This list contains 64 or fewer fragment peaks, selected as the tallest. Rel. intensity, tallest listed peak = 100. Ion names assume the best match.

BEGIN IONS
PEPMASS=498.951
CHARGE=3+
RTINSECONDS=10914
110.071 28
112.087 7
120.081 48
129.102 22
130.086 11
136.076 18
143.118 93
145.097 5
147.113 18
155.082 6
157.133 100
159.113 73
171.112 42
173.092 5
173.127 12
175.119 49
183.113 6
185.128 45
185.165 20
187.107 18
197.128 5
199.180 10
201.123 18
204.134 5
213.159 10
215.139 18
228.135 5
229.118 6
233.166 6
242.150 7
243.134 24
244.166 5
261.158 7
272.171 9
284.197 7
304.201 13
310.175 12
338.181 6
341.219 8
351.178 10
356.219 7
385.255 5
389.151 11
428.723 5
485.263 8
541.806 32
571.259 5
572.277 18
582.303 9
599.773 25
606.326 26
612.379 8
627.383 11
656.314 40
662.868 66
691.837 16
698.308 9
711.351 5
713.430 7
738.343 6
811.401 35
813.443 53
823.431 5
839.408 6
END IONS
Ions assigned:
  112.087 imm. R-NH3
  143.118 a2
  171.112 b2
  175.119 y1
  284.197 b3
  356.219 internal LEL
  428.723 y7(2+)
  485.263 y8(2+)
  541.806 y9(2+)
  572.277 y5
  606.326 y10(2+)
  662.868 y11(2+)
  711.351 y6-NH3
  839.408 y7-NH3
First choice: AVLELLQRPGNER
How sure: 99%
Close rivals: none
Mods: none; Calculated mass: 1493.8314 Da; Explained intensity: 30%; Bond coverage: 7 of 12; Protein's organism: Callithrix jacchus; Residues the ladder does not order: A1-V2, Q7-R8, P9-E12

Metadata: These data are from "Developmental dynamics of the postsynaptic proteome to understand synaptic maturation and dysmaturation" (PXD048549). The study's record names Callithrix jacchus and Mus musculus. The proteins were cleaved with trypsin. The fragmentation method was HCD, and the measurements were made on Q Exactive HF-X.